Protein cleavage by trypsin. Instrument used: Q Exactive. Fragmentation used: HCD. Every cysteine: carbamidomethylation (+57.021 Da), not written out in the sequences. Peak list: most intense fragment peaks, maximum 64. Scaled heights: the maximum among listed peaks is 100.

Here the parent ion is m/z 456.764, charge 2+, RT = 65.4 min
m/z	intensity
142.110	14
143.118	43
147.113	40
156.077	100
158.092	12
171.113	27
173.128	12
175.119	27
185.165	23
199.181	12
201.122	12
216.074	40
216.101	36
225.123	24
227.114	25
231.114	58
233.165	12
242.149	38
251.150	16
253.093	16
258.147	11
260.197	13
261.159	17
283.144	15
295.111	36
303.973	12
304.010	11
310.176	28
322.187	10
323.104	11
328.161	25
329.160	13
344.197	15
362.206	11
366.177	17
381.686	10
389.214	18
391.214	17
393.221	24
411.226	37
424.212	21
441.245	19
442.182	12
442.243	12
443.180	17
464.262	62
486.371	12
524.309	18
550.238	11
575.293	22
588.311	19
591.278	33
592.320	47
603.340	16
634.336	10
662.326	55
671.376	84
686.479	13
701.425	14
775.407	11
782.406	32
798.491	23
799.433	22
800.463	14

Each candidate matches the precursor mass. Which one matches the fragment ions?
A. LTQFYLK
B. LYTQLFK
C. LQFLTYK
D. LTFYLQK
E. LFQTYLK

C, i.e. LQFLTYK. Matched b and y ions stand at 3 for A, 2 for B, 8 for C, 3 for D and 6 for E.

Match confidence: confident, 99%
Labelled peaks: 147.11 = y1, 225.12 = b2-17, 242.15 = b2, 310.18 = y2, 344.20 = internal FLT-18, 362.21 = internal FLT, 389.21 = b3, 391.21 = y6-18^2, 411.23 = y3, 524.31 = y4, 671.38 = y5, 782.41 = y6-17, 799.43 = y6
Another precursor seems to contribute: IHDPAGALQAAFR (3+), giving 175.12 = y1, 251.15 = b2, 322.19 = y2, 366.18 = b3, 464.26 = y4, 592.32 = y5, 662.33 = b7, 775.41 = b8